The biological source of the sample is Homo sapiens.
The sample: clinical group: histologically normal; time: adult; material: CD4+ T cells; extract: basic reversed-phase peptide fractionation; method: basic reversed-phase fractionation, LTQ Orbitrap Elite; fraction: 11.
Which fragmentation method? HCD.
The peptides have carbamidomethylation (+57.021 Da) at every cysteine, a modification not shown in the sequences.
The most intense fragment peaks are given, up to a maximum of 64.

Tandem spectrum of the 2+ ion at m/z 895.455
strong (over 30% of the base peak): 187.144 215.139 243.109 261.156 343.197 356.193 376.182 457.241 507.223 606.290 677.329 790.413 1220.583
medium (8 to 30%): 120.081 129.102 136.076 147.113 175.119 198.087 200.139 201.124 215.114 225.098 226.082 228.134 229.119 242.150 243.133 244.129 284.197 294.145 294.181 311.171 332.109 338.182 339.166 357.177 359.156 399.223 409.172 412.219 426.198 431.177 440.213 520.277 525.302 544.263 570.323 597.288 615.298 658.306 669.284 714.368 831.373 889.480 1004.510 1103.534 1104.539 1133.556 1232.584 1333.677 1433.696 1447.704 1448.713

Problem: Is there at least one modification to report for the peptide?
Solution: No reportable modification.

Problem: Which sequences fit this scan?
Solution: TLQNISEDVLAVMDNK 99%

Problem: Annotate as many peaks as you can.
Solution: 129.102 = y1-H2O, 147.113 = y1, 187.144 = a2, 200.139 = int(NI-CO), 201.124 = int(IS), 215.114 = int(QN-CO), 215.139 = b2, 228.134 = int(NI), 242.150 = int(LQ), 243.109 = int(QN), 244.129 = y2-NH3, 261.156 = y2, 284.197 = int(VLA), 332.109 = int(SED), 343.197 = b3, 356.193 = int(LQN), 359.156 = y3-NH3, 376.182 = y3, 399.223 = int(DVLA), 431.177 = int(SEDV), 440.213 = b4-NH3, 457.241 = b4, 507.223 = y4, 570.323 = b5, 606.290 = y5, 677.329 = y6, 790.413 = y7, 889.480 = y8, 1004.510 = y9, 1133.556 = y10, 1220.583 = y11, 1333.677 = y12, 1447.704 = y13, 1448.713 = y13 iso1

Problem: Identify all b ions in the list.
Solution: b2, b3, b4 and b5.

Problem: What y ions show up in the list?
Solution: y1, y2, y3, y4, y5, y6, y7, y8, y9, y10, y11, y12 and y13.

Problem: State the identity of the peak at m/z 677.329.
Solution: mz=677.329; ion=y6; description=the last 6 residues (AVMDNK), charge 1+